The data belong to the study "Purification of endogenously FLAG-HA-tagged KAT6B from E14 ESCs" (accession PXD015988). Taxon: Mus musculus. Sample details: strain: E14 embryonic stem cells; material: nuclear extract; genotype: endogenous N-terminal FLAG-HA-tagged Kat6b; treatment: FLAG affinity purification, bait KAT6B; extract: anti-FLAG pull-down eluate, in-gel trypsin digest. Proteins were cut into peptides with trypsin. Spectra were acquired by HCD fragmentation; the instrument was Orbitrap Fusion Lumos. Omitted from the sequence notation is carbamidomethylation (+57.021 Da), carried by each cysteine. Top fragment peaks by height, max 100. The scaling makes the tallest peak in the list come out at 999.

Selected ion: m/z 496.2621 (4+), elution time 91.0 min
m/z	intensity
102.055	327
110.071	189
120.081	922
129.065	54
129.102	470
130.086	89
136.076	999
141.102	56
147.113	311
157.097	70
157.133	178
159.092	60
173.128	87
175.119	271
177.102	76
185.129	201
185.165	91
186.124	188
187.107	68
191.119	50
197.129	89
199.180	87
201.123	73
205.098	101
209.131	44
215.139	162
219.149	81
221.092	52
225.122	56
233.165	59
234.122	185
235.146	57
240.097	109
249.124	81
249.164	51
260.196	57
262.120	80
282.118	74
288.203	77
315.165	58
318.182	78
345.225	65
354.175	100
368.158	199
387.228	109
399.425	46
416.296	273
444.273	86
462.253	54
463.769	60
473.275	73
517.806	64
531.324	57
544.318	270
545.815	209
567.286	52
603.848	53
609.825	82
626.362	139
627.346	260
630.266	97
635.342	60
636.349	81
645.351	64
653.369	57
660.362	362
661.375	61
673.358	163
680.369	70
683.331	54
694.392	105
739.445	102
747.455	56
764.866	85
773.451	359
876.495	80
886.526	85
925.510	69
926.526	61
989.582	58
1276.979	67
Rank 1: GKEEEGVYGFLIEDIRK
Estimated confidence: 0.99
Formula: C89H140N22O29 | Theoretical neutral mass: 1981.0157 Da | Precursor error: +1.8 ppm | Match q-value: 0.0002 | From protein: G2/M phase-specific E3 ubiquitin-protein ligase (G2e3, Q5RJY2) | Protein positions: 55-71 | Species: Mus musculus
Explained peaks: 136.08 [Y immonium] | 120.08 [F immonium] | 129.10 [y1-18] | 660.36 [y5] | 773.45 [y6] | 102.06 [E immonium] | 147.11 [y1] | 416.30 [y3] | 627.35 [y10^2] | 545.82 [y9^2] | 368.16 [internal YGF] | 186.12 [b2] | 387.23 [y6^2] | 205.10 [internal GF] | 630.27 [b6] | 130.09 [y1-17] | 886.53 [y7] | 318.18 [internal GFL] | 177.10 [internal GF-28] | 157.10 [internal GV] | 315.17 [b3] | 531.32 [y4] | 221.09 [internal YG]